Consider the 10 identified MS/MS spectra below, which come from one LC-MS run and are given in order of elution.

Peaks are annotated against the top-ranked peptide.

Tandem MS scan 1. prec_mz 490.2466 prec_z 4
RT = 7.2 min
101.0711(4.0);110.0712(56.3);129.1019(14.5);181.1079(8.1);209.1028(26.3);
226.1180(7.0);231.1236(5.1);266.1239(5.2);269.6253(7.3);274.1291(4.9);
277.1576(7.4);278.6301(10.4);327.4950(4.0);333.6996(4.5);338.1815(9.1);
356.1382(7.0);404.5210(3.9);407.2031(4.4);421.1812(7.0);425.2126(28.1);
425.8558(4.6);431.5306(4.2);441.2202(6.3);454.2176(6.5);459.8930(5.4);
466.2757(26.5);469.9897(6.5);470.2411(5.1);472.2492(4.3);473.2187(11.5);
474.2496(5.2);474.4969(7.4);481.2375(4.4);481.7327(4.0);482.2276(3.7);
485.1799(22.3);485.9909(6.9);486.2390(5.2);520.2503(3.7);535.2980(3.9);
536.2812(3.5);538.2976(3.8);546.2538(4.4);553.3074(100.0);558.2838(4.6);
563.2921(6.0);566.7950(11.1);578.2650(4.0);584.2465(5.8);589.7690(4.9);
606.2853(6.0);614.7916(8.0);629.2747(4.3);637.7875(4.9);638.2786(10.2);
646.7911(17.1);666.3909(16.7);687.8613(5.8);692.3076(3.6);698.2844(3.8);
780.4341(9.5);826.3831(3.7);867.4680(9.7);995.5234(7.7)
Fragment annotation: 466.2757 y3 +YRK, 553.3074 y4 +S, 277.1576 y4++, 666.3909 y5 +I, 333.6996 y5++, 780.4341 y6 +N, 867.4680 y7 +S, 995.5234 y8 +Q, 566.7950 y9++ +H, 687.8613 y11++ +NK, 209.1028 b2 +HA, 356.1382 b3 +M(ox), 485.1799 b4 +E, 584.2465 b5 +V, 698.2844 b6 +N, 826.3831 b7 +K, 482.2276 b8++ +H, 546.2538 b9++ +Q, 589.7690 b10++ +S, 646.7911 b11++ +N, 431.5306 b11+++, 129.1019 y1-H2O, 535.2980 y4-H2O, 536.2812 y4-NH3, 558.2838 y9-NH3++, 421.1812 b4-CH4SO, 520.2503 b5-CH4SO, 473.2187 b8-H2O++, 637.7875 b11-H2O++, 638.2786 b11-NH3++, 181.1079 a2, 474.2496 precursor-CH4SO++++, 485.9909 precursor-NH3++++, 266.1239 HQ internal, 407.2031 SYR internal, 101.0711 immonium Q, 110.0712 immonium H, 474.4969 precursor-CH4SO++++ isotope, 486.2390 precursor-NH3++++ isotope
Proposed sequence: HAM(ox)EVNKHQSNISYRK
Match probability: 99%
Next best: none close
Error: -0.8 ppm
Protein's organism: Homo sapiens

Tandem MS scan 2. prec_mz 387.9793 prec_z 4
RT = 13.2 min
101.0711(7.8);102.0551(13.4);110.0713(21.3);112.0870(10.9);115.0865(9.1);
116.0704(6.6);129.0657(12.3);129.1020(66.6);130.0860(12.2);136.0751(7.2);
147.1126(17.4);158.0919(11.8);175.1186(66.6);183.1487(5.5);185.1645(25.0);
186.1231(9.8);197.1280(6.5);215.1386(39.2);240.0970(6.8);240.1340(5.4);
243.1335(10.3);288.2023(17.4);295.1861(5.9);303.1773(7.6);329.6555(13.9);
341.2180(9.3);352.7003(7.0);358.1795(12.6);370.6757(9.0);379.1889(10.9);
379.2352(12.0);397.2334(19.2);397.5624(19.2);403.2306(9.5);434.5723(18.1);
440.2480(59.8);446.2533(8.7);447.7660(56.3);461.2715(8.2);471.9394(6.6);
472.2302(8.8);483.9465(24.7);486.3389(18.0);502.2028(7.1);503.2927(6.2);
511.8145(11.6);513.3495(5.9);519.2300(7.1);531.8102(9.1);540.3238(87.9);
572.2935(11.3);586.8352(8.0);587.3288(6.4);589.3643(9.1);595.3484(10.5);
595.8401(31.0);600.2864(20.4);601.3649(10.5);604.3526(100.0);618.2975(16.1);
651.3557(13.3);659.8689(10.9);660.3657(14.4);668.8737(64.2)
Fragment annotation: 175.1186 y1 +R, 288.2023 y2 +I, 486.3389 y4 +VV, 601.3649 y5 +D, 379.2352 y6++ +R, 447.7660 y7++ +H, 511.8145 y8++ +K, 540.3238 y9++ +G, 604.3526 y10++ +Q, 668.8737 y11++ +E, 446.2533 y11+++, 483.9465 y12+++ +L, 158.0919 y1-NH3, 531.8102 y9-NH3++, 595.3484 y10-H2O++, 595.8401 y10-NH3++, 659.8689 y11-H2O++, 660.3657 y11-NH3++, 185.1645 a2, 186.1231 GK internal, 215.1386 LE-CO internal, 243.1335 LE internal, 101.0711 immonium Q, 102.0551 immonium E, 110.0713 immonium H, 112.0870 immonium R-NH3
Proposed sequence: VLEQGKHRDVVIR
Match probability: 99%
Next best: none close
Error: -1.0 ppm
Protein's organism: Homo sapiens

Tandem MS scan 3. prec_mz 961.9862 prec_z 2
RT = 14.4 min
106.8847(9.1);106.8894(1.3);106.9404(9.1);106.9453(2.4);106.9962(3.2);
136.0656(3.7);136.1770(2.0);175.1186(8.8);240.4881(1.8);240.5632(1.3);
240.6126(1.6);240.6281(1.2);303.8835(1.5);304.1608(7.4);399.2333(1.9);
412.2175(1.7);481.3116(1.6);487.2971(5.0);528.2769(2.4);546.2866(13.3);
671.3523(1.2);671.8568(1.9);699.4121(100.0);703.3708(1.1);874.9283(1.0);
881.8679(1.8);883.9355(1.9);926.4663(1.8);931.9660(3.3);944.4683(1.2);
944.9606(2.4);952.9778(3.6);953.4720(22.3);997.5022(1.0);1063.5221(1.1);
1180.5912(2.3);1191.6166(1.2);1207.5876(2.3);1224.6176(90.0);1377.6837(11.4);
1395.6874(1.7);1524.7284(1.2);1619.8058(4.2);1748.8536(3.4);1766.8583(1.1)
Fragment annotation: 175.1186 y1 +R, 304.1608 y2 +E, 546.2866 y4 +IE, 997.5022 y8, 1395.6874 y12, 1524.7284 y13 +E, 1766.8583 y15 +LE, 883.9355 y15++, 399.2333 b3 +RLE, 528.2769 b4 +E, 926.4663 b8, 1063.5221 b9 +H, 1191.6166 b10 +K, 1377.6837 b12 +AD, 1619.8058 b14 +IE, 1748.8536 b15 +E, 874.9283 b15++, 952.9778 precursor-H2O++, 953.4720 precursor-NH3++
Proposed sequence: RLEEQAAQHKADIEER
Match probability: 99%
Next best: none close
Error: -1.4 ppm
Protein's organism: Homo sapiens

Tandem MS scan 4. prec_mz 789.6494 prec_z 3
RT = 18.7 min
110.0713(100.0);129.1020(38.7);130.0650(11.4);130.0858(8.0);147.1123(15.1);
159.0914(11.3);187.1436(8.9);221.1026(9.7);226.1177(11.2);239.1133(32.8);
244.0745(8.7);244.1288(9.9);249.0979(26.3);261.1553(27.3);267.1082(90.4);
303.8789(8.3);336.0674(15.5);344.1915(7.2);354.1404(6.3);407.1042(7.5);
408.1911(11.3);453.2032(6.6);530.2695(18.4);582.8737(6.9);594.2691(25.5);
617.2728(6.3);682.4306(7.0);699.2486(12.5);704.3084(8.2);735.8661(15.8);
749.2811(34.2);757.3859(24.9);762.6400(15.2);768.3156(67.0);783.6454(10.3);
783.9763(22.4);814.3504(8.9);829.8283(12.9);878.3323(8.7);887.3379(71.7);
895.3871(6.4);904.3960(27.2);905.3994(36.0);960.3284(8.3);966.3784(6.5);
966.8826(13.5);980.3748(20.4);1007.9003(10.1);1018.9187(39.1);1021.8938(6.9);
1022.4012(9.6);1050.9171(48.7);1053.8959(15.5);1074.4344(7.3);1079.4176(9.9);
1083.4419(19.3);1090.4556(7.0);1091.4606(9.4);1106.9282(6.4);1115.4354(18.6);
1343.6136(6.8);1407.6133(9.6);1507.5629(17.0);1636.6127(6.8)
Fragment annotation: 147.1123 y1 +K, 261.1553 y2 +N, 408.1911 y3 +M(ox), 594.2691 y4 +W, 1407.6133 y11, 704.3084 y11++, 1050.9171 y17++, 1115.4354 y18++ +E, 267.1082 b2 +HE, 354.1404 b3 +S, 699.2486 b6 +C(cam)GQ, 960.3284 b8 +C(cam)T, 829.8283 b14++, 887.3379 b15++ +D, 980.3748 b16++ +W, 1053.8959 b17++ +M(ox), 129.1020 y1-H2O, 130.0858 y1-NH3, 244.1288 y2-NH3, 344.1915 y3-CH4SO, 530.2695 y4-CH4SO, 1343.6136 y11-CH4SO, 1018.9187 y17-CH4SO++, 1083.4419 y18-CH4SO++, 1106.9282 y18-NH3++, 249.0979 b2-H2O, 878.3323 b15-H2O++, 239.1133 a2, 768.3156 precursor-CH4SO+++, 783.6454 precursor-H2O+++, 783.9763 precursor-NH3+++, 110.0713 immonium H, 159.0914 immonium W
Proposed sequence: HESC(cam)GQC(cam)TPC(cam)REGVDWM(ox)NK
Match probability: 99%
Next best: none close
Error: -1.4 ppm
Protein's organism: Homo sapiens

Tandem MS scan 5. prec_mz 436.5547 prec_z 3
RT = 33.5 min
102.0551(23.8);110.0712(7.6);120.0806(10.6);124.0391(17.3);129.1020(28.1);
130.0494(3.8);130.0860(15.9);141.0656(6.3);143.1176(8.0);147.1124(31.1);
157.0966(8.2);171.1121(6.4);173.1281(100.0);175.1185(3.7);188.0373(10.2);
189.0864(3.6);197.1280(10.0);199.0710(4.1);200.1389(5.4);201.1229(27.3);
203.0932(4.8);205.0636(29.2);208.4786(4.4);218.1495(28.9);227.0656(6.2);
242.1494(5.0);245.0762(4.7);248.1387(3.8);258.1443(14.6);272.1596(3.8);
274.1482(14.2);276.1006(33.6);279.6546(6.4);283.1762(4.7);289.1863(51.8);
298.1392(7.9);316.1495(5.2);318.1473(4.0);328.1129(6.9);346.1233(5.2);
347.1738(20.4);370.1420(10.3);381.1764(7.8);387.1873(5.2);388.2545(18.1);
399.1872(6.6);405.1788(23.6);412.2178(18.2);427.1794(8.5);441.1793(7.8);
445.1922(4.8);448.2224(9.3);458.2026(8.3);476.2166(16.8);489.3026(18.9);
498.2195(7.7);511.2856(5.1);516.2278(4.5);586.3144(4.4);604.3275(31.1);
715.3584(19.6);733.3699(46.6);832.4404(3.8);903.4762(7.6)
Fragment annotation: 147.1124 y1 +K, 218.1495 y2 +A, 289.1863 y3 +A, 388.2545 y4 +V, 489.3026 y5 +T, 604.3275 y6 +D, 733.3699 y7 +E, 832.4404 y8 +V, 903.4762 y9 +A, 201.1229 b2 +SL, 258.1443 b3 +G, 405.1788 b4 +M(ox), 476.2166 b5 +A, 129.1020 y1-H2O, 130.0860 y1-NH3, 200.1389 y2-H2O, 272.1596 y3-NH3, 586.3144 y6-H2O, 715.3584 y7-H2O, 412.2178 b5-CH4SO, 458.2026 b5-H2O, 511.2856 b6-CH4SO, 173.1281 a2, 448.2224 a5, 143.1176 LG-CO internal, 171.1121 LG internal, 205.0636 GM(ox) internal, 227.0656 ED-H2O internal, 242.1494 VAA internal, 245.0762 ED internal, 276.1006 GM(ox)A internal, 298.1392 DTV-H2O internal, 316.1495 DTV internal, 318.1473 LGM(ox) internal, 328.1129 EDT-H2O internal, 346.1233 EDT internal, 387.1873 DTVA internal, 445.1922 VEDT internal, 102.0551 immonium E
Proposed sequence: SLGM(ox)AVEDTVAAK
Match probability: 99%
Next best: none close
Error: -1.2 ppm
Protein's organism: Homo sapiens

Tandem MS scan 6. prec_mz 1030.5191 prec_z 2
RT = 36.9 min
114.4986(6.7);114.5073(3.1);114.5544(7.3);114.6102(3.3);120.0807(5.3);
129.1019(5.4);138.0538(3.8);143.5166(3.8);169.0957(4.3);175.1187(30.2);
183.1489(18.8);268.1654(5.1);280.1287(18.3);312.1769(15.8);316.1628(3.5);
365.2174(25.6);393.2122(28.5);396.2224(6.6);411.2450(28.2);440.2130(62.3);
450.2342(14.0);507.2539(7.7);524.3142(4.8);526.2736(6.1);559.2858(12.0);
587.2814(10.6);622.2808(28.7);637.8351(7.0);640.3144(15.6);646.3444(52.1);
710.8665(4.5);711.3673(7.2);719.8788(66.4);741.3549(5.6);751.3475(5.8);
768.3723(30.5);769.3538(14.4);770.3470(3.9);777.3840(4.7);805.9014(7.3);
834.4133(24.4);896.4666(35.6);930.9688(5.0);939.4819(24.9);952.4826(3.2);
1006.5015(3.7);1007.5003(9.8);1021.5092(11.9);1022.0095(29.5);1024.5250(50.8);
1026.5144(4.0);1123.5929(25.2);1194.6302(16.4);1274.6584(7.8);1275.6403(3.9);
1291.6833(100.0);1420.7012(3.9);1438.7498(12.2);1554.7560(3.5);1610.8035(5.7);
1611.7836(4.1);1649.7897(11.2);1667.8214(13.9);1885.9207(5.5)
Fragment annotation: 175.1187 y1 +R, 312.1769 y2 +H, 411.2450 y3 +V, 526.2736 y4 +D, 640.3144 y5 +N, 768.3723 y6 +Q, 896.4666 y7 +K, 1024.5250 y8 +Q, 1123.5929 y9 +V, 1194.6302 y10 +A, 1291.6833 y11 +P, 646.3444 y11++, 1438.7498 y12 +F, 719.8788 y12++, 1610.8035 y14 +GD, 805.9014 y14++, 1667.8214 y15 +G, 834.4133 y15++, 939.4819 y17++ +PI, 280.1287 b3 +(pyro)-QAP, 393.2122 b4 +I, 450.2342 b5 +G, 507.2539 b6 +G, 622.2808 b7 +D, 769.3538 b8 +F, 710.8665 b14++, 1649.7897 b16 +ND, 1885.9207 b18 +VH, 1007.5003 y8-NH3, 711.3673 y12-NH3++, 930.9688 y17-NH3++, 1274.6584 b13-H2O, 1275.6403 b13-NH3, 365.2174 a4, 741.3549 a8, 1021.5092 precursor-H2O++, 1022.0095 precursor-NH3++, 169.0957 AP internal, 268.1654 PIG internal, 316.1628 FPA internal, 396.2224 PAVQ internal, 440.2130 PIGGD internal, 524.3142 PAVQK internal, 587.2814 PIGGDF internal, 120.0807 immonium F
Proposed sequence: (pyro)-QAPIGGDFPAVQKQNDVHR
Match probability: 99%
Next best: none close
Error: +0.1 ppm
Protein's organism: Homo sapiens

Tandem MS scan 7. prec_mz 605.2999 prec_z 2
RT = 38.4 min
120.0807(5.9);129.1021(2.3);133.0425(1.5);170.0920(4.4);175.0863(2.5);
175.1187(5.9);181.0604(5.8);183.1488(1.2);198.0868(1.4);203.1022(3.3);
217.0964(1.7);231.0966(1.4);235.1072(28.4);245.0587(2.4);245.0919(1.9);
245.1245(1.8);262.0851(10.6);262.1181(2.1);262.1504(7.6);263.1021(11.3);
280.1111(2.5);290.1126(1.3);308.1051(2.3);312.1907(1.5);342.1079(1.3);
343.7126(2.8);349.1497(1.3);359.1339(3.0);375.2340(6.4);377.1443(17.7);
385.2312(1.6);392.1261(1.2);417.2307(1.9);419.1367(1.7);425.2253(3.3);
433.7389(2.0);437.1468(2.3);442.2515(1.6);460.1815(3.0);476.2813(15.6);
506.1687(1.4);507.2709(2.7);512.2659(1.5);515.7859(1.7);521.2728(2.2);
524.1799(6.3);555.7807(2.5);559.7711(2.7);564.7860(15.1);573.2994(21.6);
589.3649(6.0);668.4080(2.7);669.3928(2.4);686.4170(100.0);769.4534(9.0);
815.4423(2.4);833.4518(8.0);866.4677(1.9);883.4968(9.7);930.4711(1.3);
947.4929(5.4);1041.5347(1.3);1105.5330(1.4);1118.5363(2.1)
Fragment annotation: 175.1187 y1 +R, 262.1504 y2 +S, 375.2340 y3 +I, 476.2813 y4 +T, 589.3649 y5 +L, 686.4170 y6 +P, 343.7126 y6++, 833.4518 y7 +M(ox), 417.2307 y7++, 947.4929 y8 +N, 263.1021 b2 +DF, 377.1443 b3 +N, 524.1799 b4 +M(ox), 245.1245 y2-NH3, 668.4080 y6-H2O, 669.3928 y6-NH3, 769.4534 y7-CH4SO, 815.4423 y7-H2O, 385.2312 y7-CH4SO++, 883.4968 y8-CH4SO, 930.4711 y8-NH3, 245.0919 b2-H2O, 359.1339 b3-H2O, 460.1815 b4-CH4SO, 506.1687 b4-H2O, 235.1072 a2, 349.1497 a3, 573.2994 precursor-CH4SO++, 262.0851 NM(ox) internal, 262.1181 FN internal, 312.1907 PLT internal, 120.0807 immonium F
Proposed sequence: DFNM(ox)PLTISR
Match probability: 99%
Next best: none close
Error: -0.6 ppm
Protein's organism: Homo sapiens

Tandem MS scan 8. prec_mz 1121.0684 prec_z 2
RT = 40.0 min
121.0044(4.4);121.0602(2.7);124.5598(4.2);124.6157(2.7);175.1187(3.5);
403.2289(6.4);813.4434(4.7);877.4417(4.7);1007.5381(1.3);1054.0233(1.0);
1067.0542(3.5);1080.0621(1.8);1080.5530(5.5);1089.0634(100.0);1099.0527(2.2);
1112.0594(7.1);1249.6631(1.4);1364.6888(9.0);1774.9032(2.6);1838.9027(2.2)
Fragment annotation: 175.1187 y1 +R, 403.2289 y3 +VE, 877.4417 y7, 1007.5381 b8, 1249.6631 b10 +IE, 1364.6888 b11 +D, 1838.9027 b15, 813.4434 y7-CH4SO, 1774.9032 b15-CH4SO, 1089.0634 precursor-CH4SO++, 1112.0594 precursor-H2O++
Proposed sequence: TKHRLQNEIEDLM(ox)VDVER
Match probability: 90%
Next best: none close
Error: +0.1 ppm

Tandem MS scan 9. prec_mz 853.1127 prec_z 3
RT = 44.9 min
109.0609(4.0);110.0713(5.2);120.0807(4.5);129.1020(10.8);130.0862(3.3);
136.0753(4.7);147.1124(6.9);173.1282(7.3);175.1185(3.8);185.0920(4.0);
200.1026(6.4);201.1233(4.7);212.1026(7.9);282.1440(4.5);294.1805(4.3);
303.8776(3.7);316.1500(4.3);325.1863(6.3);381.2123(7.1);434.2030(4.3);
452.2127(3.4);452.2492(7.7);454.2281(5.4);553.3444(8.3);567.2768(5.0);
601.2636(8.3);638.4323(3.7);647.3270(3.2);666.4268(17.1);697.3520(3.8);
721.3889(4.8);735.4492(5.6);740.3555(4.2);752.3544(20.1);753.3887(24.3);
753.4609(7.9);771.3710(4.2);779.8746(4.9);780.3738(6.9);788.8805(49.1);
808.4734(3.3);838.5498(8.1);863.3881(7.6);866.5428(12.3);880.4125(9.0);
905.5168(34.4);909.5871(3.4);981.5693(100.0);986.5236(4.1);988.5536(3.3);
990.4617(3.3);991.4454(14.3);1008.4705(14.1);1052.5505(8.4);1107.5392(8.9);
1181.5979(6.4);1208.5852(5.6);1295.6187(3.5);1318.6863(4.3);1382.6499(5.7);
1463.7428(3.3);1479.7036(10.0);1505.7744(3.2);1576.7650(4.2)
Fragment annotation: 147.1124 y1 +K, 294.1805 y2 +F, 381.2123 y3 +S, 452.2492 y4 +A, 567.2768 y5 +D, 752.3544 y7 +GQ, 880.4125 y8 +Q, 1008.4705 y9 +Q, 1107.5392 y10 +V, 1208.5852 y11 +T, 1295.6187 y12 +S, 1382.6499 y13 +S, 1479.7036 y14 +P, 740.3555 y14++, 1576.7650 y15 +P, 788.8805 y15++, 553.3444 b5, 666.4268 b6 +I, 753.4609 b7 +S, 866.5428 b8 +I, 981.5693 b9 +D, 129.1020 y1-H2O, 130.0862 y1-NH3, 863.3881 y8-NH3, 990.4617 y9-H2O, 991.4454 y9-NH3, 779.8746 y15-H2O++, 780.3738 y15-NH3++, 735.4492 b7-H2O, 638.4323 a6, 838.5498 a8, 173.1282 IS-CO internal, 185.0920 SP internal, 201.1233 IS internal, 282.1440 PPS internal, 316.1500 SID internal, 120.0807 immonium F
Proposed sequence: LRSPVISIDPPSSTVQQGQDASFK
Match probability: 99%
Next best: none close
Error: -0.8 ppm
Protein's organism: Homo sapiens

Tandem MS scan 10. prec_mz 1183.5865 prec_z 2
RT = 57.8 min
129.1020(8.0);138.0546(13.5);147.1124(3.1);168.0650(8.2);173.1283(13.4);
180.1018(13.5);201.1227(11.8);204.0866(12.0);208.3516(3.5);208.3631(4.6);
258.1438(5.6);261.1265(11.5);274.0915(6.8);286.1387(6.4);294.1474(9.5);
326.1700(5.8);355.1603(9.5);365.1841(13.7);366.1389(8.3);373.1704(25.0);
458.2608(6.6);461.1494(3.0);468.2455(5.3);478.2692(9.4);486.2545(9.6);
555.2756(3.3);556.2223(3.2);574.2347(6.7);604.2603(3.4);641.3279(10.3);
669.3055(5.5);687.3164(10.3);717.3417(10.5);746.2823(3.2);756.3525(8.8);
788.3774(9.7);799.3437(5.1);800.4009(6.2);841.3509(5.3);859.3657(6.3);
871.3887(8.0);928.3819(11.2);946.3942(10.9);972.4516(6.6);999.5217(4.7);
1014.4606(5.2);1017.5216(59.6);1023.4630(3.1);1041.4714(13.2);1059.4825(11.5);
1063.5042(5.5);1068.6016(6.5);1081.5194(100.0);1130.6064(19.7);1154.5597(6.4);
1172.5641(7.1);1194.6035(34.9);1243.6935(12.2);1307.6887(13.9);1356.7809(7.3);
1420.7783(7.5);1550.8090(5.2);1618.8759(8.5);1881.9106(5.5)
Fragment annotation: 147.1124 y1 +K, 294.1474 y2 +M(ox), 365.1841 y3 +A, 478.2692 y4 +L, 641.3279 y5 +Y, 756.3525 y6 +D, 871.3887 y7 +D, 1081.5194 y9 +PI, 1194.6035 y10 +L, 1307.6887 y11 +L, 1420.7783 y12 +L, 201.1227 b2 +SL, 258.1438 b3 +G, 373.1704 b4 +D, 486.2545 b5 +I, 946.3942 b9, 1059.4825 b10 +L, 1172.5641 b11 +L, 129.1020 y1-H2O, 1017.5216 y9-CH4SO, 1063.5042 y9-H2O, 1130.6064 y10-CH4SO, 1243.6935 y11-CH4SO, 1356.7809 y12-CH4SO, 355.1603 b4-H2O, 468.2455 b5-H2O, 555.2756 b6-H2O, 799.3437 b8-H2O, 928.3819 b9-H2O, 1041.4714 b10-H2O, 1154.5597 b11-H2O, 173.1283 a2, 458.2608 a5, 286.1387 LGD internal, 326.1700 PID internal, 461.1494 SDEE internal, 604.2603 PIDDY internal, 717.3417 PIDDYL internal
Proposed sequence: SLGDISDEELLLPIDDYLAM(ox)K
Match probability: 99%
Next best: none close
Error: -1.1 ppm
Protein's organism: Homo sapiens

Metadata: This sample is of Homo sapiens origin. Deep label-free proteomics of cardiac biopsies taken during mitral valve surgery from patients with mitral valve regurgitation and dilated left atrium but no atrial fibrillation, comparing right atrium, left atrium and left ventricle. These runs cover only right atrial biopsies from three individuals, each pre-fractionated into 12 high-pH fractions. Recorded for this sample: material: right atrium biopsy; clinical group: mitral valve regurgitation; fraction: 12. Proteolysis: trypsin. Instrument = Q Exactive; fragmentation = HCD.